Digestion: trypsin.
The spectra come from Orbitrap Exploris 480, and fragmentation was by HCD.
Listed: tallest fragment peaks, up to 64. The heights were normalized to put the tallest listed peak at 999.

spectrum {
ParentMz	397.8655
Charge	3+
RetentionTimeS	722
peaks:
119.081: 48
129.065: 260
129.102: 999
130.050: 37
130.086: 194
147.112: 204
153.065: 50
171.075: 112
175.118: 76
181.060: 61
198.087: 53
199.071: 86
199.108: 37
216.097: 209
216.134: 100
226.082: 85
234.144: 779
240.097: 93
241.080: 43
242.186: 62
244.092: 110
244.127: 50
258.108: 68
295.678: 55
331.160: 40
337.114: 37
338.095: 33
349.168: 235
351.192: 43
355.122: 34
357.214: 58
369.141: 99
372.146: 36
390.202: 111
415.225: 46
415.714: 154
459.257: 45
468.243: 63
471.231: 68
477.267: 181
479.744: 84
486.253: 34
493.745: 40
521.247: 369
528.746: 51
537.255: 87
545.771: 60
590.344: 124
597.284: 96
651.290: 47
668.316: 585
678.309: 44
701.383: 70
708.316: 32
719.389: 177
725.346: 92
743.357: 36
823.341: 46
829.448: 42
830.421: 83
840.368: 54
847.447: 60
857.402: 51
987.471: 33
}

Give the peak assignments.
129.102 → y1-H2O
130.086 → y1-NH3
147.112 → y1
198.087 → b2-H2O
199.071 → b2-NH3
216.097 → b2
216.134 → y2-H2O
226.082 → internal-NE-H2O
234.144 → y2
240.097 → internal-EQ-H2O
242.186 → internal-LK
244.092 → internal-NE
244.127 → internal-KD
258.108 → internal-EQ
295.678 → y5^2
331.160 → y3-H2O
349.168 → y3
351.192 → y6-H2O^2
357.214 → internal-LKD
372.146 → internal-NEQ
415.225 → y7-H2O^2
415.714 → y7-NH3^2
459.257 → y4-H2O
477.267 → y4
479.744 → y8-H2O^2
486.253 → internal-ELKD
537.255 → y9-NH3^2
545.771 → y9^2
590.344 → y5
701.383 → y6-H2O
719.389 → y6
830.421 → y7-NH3
847.447 → y7

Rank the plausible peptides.
#1 TNEQELKDSK - very strong, 99%